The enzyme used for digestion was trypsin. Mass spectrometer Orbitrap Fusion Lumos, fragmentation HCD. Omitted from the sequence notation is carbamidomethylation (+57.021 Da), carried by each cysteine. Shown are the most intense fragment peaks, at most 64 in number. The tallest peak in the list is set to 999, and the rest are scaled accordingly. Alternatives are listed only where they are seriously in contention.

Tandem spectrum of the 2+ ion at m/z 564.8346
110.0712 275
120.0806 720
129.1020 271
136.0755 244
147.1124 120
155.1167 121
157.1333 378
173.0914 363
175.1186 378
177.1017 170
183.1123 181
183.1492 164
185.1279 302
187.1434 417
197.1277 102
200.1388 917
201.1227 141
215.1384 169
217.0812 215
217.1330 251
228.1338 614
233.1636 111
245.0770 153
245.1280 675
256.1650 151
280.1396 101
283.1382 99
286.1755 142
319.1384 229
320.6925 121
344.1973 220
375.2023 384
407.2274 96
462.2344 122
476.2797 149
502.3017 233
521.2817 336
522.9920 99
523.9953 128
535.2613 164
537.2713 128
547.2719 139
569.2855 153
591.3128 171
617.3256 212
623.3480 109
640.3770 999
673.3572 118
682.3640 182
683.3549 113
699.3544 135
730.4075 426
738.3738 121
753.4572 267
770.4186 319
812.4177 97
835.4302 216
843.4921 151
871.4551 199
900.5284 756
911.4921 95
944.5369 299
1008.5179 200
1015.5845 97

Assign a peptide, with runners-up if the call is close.
IATIIDEVVR
Confidence in the match: 0.99

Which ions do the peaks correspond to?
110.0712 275 n/a
120.0806 720 n/a
129.1020 271 n/a
136.0755 244 n/a
147.1124 120 n/a
155.1167 121 n/a
157.1333 378 a2
173.0914 363 n/a
175.1186 378 y1
177.1017 170 n/a
183.1123 181 n/a
183.1492 164 n/a
185.1279 302 b2
187.1434 417 n/a
197.1277 102 n/a
200.1388 917 n/a
201.1227 141 n/a
215.1384 169 n/a
217.0812 215 n/a
217.1330 251 n/a
228.1338 614 n/a
233.1636 111 n/a
245.0770 153 n/a
245.1280 675 n/a
256.1650 151 n/a
280.1396 101 n/a
283.1382 99 n/a
286.1755 142 b3
319.1384 229 n/a
320.6925 121 n/a
344.1973 220 n/a
375.2023 384 n/a
407.2274 96 n/a
462.2344 122 n/a
476.2797 149 n/a
502.3017 233 y4
521.2817 336 n/a
522.9920 99 n/a
523.9953 128 n/a
535.2613 164 n/a
537.2713 128 n/a
547.2719 139 n/a
569.2855 153 n/a
591.3128 171 n/a
617.3256 212 y5
623.3480 109 n/a
640.3770 999 n/a
673.3572 118 n/a
682.3640 182 n/a
683.3549 113 n/a
699.3544 135 n/a
730.4075 426 y6
738.3738 121 n/a
753.4572 267 n/a
770.4186 319 n/a
812.4177 97 n/a
835.4302 216 n/a
843.4921 151 y7
871.4551 199 n/a
900.5284 756 n/a
911.4921 95 n/a
944.5369 299 y8
1008.5179 200 n/a
1015.5845 97 y9

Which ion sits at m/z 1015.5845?
The ion y9 accounts for m/z 1015.5845: the last 9 residues (ATIIDEVVR), charge 1+.